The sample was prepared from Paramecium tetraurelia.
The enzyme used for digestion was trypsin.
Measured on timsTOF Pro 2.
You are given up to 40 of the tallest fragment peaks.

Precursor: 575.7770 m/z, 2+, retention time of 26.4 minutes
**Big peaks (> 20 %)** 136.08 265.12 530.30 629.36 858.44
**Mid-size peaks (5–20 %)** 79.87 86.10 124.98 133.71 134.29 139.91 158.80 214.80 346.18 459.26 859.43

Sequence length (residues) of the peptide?
10 residues in total.

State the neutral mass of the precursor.
1149.539 Da, the result of (m/z minus 1.00728) times 2.

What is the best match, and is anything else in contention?
YEDNVALGNR
Confidence: 99%

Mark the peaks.
136.08 -> immonium Y, 858.44 -> y8+, 530.30 -> y5+, 265.12 -> a2+, 629.36 -> y6+, 346.18 -> y3+, 459.26 -> y4+, 86.10 -> immonium L/I

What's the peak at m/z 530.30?
The peak at m/z 530.30 is assigned to y5+, which represents the last 5 residues (ALGNR), charge 1+.